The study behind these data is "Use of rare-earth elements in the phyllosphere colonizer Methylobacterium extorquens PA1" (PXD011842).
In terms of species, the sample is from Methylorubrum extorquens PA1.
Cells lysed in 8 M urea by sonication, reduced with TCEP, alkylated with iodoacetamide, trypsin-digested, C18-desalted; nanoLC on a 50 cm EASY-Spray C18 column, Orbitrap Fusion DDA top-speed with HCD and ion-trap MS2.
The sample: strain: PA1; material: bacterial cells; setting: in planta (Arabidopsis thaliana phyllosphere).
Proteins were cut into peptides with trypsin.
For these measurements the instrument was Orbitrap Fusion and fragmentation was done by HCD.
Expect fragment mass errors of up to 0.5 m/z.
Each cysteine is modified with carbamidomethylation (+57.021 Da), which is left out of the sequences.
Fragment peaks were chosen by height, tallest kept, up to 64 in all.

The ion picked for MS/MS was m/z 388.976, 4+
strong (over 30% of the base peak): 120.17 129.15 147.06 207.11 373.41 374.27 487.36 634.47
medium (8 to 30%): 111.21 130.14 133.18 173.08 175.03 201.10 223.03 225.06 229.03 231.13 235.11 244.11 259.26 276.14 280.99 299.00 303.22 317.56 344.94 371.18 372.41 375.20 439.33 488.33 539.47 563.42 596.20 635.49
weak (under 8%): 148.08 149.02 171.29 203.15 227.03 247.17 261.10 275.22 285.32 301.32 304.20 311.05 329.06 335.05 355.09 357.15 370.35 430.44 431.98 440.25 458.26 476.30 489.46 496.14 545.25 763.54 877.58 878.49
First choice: SFKLSLDQFLAKR
Match probability: 99%
Next best: n/a
Calculated mass: 1551.8773 Da
Matched intensity: 41%
Bond coverage: 10 of 12
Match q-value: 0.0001
Measured neutral mass: 1551.875 Da
Assignments: y1+ = 175.03, y2+ = 303.22, y3+ = 374.27, y4+ = 487.36, y4++ = 244.11, y5+ = 634.47, y7+ = 877.58, y7++ = 439.33, y9++ = 539.47, y10++ = 596.20, b2+ = 235.11, b4+ = 476.30, b5+ = 563.42, b4-H2O+ = 458.26, b5-H2O+ = 545.25, a2+ = 207.11, imm. F = 120.17, y3+ 13C = 375.20, y4+ 13C = 488.33, y5+ 13C = 635.49